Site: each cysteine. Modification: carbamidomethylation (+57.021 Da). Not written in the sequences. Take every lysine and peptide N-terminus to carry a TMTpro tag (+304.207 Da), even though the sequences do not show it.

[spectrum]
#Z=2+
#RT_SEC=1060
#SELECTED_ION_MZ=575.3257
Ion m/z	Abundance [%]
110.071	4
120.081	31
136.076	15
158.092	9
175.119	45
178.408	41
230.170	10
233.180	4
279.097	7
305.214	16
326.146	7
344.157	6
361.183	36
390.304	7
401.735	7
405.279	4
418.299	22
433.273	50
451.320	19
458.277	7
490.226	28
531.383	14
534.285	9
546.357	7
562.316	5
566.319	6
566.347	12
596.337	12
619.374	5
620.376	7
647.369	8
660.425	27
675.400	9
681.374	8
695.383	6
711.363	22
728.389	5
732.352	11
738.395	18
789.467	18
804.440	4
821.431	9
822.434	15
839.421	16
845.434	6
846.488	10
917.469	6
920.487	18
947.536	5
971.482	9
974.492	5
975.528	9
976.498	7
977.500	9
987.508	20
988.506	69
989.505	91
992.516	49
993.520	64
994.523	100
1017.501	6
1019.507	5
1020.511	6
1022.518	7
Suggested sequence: LLEEGER
Certainty: 0.99
Not ruled out: none in contention
Chemical formula: C43[13C]7H85N11[15N]2O17 | Monoisotopic mass: 1148.6362 Da | Mass error: +0.6 ppm | Share of listed intensity explained: 24% | Backbone bonds with an ion: 6 of 6 | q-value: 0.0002 | Protein match: GRIP and coiled-coil domain-containing protein 1 (GCC1, Q96CN9) | Species: Homo sapiens | Observed mass: 1148.637 Da | Stretches of unproven order: none
Fragment annotation: 158.092 (y1-NH3) | 175.119 (y1) | 305.214 (intact tag) | 344.157 (y3-NH3) | 361.183 (y3) | 390.304 (a1) | 418.299 (b1) | 490.226 (y4) | 531.383 (b2) | 566.319 (parent-H2O²⁺) | 660.425 (b3) | 732.352 (y6) | 789.467 (b4) | 846.488 (b5) | 947.536 (a6) | 975.528 (b6)

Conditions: The sample analysed here came from Homo sapiens. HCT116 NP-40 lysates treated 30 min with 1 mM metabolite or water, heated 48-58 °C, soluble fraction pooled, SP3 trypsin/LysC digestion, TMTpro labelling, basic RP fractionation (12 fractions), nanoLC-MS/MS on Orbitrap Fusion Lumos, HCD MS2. The sample: strain: HCT116; material: cell lysate; extract: soluble fraction after 48-58 °C heat gradient; multiplexed treatments: water control, O-acetyl-ADP-ribose, ADP-ribose, nicotinamide, NAD, AMP (1 mM each). Cleaved with trypsin. Instrument and fragmentation method: Orbitrap Fusion Lumos, HCD.